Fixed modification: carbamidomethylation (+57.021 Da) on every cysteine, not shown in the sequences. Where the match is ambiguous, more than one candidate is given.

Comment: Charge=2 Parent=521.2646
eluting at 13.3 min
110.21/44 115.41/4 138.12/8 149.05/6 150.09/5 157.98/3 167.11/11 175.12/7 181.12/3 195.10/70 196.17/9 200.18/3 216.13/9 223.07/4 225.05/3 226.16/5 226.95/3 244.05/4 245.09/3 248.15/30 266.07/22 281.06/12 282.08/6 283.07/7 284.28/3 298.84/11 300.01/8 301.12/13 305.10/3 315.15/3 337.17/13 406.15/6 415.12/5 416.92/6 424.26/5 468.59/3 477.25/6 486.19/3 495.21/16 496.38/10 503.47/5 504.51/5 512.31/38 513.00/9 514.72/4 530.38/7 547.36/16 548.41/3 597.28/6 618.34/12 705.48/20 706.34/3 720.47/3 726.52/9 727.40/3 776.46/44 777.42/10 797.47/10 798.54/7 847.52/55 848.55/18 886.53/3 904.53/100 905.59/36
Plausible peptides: {"HGAASAPQFR": 0.99}
Modifications: none
Monoisotopic mass: 1040.5152 Da
Bond coverage: 8 of 9
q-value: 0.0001
Residues the ladder does not order: P7-Q8
Assignments: 175.12 = y1 | 547.36 = y4 | 618.34 = y5 | 705.48 = y6 | 776.46 = y7 | 847.52 = y8 | 904.53 = y9 | 195.10 = b2 | 266.07 = b3 | 337.17 = b4 | 424.26 = b5 | 495.21 = b6 | 720.47 = b8 | 305.10 = y2-NH3 | 530.38 = y4-NH3 | 886.53 = y9-H2O | 406.15 = b5-H2O | 477.25 = b6-H2O | 167.11 = a2 | 248.15 = b3-H2O or b6++ | 512.31 = p-H2O++ | 548.41 = y4 isotope | 706.34 = y6 isotope | 777.42 = y7 isotope | 848.55 = y8 isotope | 905.59 = y9 isotope

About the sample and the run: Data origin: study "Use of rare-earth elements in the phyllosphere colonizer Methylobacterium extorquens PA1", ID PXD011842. The sample is from Methylorubrum extorquens PA1. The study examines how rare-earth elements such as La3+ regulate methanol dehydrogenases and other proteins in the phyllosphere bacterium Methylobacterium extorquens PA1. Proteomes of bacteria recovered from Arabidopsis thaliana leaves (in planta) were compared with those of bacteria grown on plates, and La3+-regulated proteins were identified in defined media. Sample details: strain: PA1; material: bacterial cells. Digestion of the proteins employed trypsin. Instrument used: Orbitrap Fusion. Fragmentation used: HCD. Fragment masses are of low resolution, good to about 0.5 m/z.